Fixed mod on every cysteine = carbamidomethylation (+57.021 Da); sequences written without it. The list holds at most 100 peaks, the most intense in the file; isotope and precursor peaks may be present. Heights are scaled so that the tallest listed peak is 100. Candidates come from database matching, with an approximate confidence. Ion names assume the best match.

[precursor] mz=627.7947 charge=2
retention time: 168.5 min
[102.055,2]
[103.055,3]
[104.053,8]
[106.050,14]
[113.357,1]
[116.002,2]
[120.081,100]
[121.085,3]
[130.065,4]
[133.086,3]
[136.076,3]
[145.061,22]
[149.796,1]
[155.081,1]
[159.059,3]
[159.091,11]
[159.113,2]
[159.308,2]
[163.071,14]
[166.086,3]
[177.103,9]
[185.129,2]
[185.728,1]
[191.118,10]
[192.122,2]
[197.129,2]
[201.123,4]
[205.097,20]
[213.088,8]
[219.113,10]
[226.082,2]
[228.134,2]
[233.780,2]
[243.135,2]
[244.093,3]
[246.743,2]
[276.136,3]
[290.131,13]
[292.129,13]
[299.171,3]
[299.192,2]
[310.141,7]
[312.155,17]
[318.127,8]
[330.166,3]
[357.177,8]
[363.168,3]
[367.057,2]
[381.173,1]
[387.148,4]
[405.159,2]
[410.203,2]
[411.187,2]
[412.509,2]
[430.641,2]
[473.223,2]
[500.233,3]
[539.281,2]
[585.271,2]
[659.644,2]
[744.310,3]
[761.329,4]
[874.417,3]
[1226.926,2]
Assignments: 106.050 [y1 +S], 163.071 [y2 +G], 310.141 [y3 +F], 381.173 [y4 +A], 318.127 [b2 +MW], 405.159 [b3 +S], 761.329 [b6 +IEN], 874.417 [b7 +I], 145.061 [y2-H2O], 292.129 [y3-H2O], 363.168 [y4-H2O], 387.148 [b3-H2O], 500.233 [b4-H2O], 744.310 [b6-NH3], 290.131 [a2], 177.103 [internal-FG-CO], 185.129 [internal-IA], 191.118 [internal-AF-CO], 201.123 [internal-SI], 205.097 [internal-FG], 219.113 [internal-AF], 226.082 [internal-EN-H2O], 228.134 [internal-NI], 243.135 [internal-IE], 244.093 [internal-EN], 276.136 [internal-AFG], 299.171 [internal-NIA], 312.155 [internal-SIE-H2O], 330.166 [internal-SIE], 357.177 [internal-IEN], 102.055 [immonium E], 104.053 [immonium M], 120.081 [immonium F], 159.091 [immonium W], 121.085 [immonium F iso1], 192.122 [internal-AF-CO iso1]
Sequence: MWSIENIAFGS - firm, 99%
PTMs: none | Calculated mass: 1253.5751 Da | Intensity explained: 84% | Cleavages seen: 7 of 10 | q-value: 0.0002 | Protein: Nicotinamide phosphoribosyltransferase (NAMPT, P43490) | Position in protein: 372-382 | Organism: Homo sapiens | Order not fixed by the main ion series: M1-W2, I4-N6

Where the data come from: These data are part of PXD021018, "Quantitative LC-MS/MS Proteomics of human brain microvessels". Organism of origin: Homo sapiens. The sample: material: brain microvessels; extract: tryptic peptides (FASP). Proteolytic enzyme: trypsin. MS2 spectra: HCD, acquired on Q Exactive HF.